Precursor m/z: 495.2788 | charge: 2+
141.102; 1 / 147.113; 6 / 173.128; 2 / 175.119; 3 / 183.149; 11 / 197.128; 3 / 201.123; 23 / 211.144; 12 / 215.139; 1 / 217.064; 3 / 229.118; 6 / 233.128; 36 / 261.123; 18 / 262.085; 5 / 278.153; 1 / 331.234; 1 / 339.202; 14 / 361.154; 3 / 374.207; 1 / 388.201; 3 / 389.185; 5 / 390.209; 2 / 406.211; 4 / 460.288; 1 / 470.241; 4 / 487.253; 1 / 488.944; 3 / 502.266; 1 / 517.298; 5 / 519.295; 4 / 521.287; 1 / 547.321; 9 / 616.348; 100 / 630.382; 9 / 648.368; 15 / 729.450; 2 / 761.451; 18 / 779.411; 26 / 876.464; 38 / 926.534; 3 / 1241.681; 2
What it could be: {"LPYPLQMK": 0.99}
Formula: C47H76N10O11S | Theoretical neutral mass: 988.5416 Da | Matched intensity: 62% | Bonds covered: 7 of 7 | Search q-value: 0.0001 | Source protein: Endoplasmic reticulum membrane protein complex subunit 7 (Emc7, Q9EP72) | Residues: 133-140 | Protein's organism: Mus musculus | Precursor neutral mass: 988.543 Da
Assignments: 147.11 (y1) | 183.15 (a2) | 211.14 (b2) | 261.12 (y2-NH3) | 278.15 (y2) | 339.20 (int(PLQ)) | 374.21 (b3) | 388.20 (y3-H2O) | 389.19 (y3-NH3) | 390.21 (y6++) | 406.21 (y3) | 470.24 (int(PLQM)) | 502.27 (y4-NH3) | 519.30 (y4) | 616.35 (y5) | 779.41 (y6) | 876.46 (y7)

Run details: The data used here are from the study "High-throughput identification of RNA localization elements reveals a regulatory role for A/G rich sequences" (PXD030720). Derived from Mus musculus. Digestion protease: trypsin. The data come from Q Exactive HF. Fragments with a clear isotope pattern were recalculated as singly charged ions.